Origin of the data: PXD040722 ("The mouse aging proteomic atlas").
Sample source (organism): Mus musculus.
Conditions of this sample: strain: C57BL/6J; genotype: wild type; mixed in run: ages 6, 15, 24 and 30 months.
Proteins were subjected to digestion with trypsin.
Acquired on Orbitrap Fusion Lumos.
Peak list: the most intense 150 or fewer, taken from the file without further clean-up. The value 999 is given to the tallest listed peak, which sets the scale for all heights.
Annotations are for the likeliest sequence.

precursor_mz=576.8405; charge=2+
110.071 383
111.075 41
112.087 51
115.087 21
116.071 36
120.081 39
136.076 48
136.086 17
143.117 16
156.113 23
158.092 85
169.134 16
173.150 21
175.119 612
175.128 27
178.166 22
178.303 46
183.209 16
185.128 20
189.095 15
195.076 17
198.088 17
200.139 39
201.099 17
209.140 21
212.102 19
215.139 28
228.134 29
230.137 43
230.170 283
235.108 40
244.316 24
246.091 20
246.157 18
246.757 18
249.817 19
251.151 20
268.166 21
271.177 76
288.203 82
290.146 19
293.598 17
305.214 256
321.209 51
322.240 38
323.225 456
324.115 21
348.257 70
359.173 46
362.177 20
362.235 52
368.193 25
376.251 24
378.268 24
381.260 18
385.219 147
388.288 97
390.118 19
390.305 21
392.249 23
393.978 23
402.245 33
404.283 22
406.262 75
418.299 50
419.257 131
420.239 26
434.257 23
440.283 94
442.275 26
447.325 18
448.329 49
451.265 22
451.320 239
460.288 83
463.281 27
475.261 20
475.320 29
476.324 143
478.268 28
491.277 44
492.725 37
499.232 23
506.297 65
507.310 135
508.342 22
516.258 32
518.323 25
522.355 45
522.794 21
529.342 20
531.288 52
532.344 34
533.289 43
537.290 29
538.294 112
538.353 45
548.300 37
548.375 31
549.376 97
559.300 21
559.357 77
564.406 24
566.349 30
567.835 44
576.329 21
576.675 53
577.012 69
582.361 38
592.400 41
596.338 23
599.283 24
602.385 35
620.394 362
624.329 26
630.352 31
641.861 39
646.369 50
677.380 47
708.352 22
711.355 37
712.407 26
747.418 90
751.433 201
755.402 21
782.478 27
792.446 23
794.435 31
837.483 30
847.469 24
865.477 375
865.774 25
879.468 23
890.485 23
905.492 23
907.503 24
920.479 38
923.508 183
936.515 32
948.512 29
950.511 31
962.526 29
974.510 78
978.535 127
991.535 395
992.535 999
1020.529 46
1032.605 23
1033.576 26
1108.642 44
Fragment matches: y1 +R 175.119, y2 +I 288.203, y3 +N 402.245, y4 +M 533.289, y5 +L 646.369, y6 +T 747.418, b1 +(tmtpro)-T 406.262, b2 +T 507.310, b3 +L 620.394, b4 +M 751.433, b5 +N 865.477, y1-NH3 158.092, y2-NH3 271.177, y3-NH3 385.219, y4-NH3 516.258, b3-H2O 602.385, b5-H2O 847.469, a1 378.268, a3 592.400, a5 837.483, precursor-H2O^2 567.835, internal LMN 359.173, R-NH3 immonium 112.087, cleaved tag 305.214
Best match: (tmtpro)-TTLMNIR
Estimated confidence: confident
Other possibilities: none
PTMs: a TMTpro tag on the N-terminus
Explained intensity: 29%
Bonds covered: 6 of 6
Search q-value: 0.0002
From protein: Striated muscle-specific serine/threonine-protein kinase (Speg, Q62407)
Position in protein: 1809-1815
Species: Mus musculus
Order not fixed by the main ion series: none